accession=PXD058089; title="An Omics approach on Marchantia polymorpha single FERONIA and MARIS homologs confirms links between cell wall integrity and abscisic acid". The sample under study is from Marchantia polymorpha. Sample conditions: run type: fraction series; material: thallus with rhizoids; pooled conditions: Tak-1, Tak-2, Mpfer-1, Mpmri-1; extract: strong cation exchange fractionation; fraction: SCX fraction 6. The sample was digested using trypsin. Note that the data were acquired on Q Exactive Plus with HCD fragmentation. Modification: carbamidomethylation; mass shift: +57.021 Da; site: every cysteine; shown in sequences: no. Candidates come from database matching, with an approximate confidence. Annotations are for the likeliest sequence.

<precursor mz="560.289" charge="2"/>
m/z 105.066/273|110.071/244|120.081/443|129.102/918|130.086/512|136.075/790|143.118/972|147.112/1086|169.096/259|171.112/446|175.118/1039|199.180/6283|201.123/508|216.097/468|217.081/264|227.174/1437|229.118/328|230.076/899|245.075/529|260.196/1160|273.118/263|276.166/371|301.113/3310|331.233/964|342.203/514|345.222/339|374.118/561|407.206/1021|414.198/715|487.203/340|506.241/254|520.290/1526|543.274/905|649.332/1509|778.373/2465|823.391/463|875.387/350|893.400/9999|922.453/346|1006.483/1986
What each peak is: [(893.400, "y7"), (199.180, "a2"), (778.373, "y6"), (1006.483, "y8"), (520.290, "y4"), (649.332, "y5"), (227.174, "b2"), (175.118, "y1"), (407.206, "y3"), (374.118, "internal-DEE"), (245.075, "internal-DE"), (342.203, "b3"), (201.123, "internal-LD-CO"), (276.166, "y2"), (875.387, "y7-H2O"), (487.203, "internal-LDEE"), (229.118, "internal-LD"), (217.081, "internal-DE-CO")]
Putative peptide: LLDEEIMTR (very strong, 99%)
Monoisotopic mass: 1118.5642 Da
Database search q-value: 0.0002
Source protein: PA domain-containing protein (AXG93_1040s1470, A0A176VGA4)
Protein positions: 214-222
Species: Marchantia polymorpha
Residues the ladder does not order: none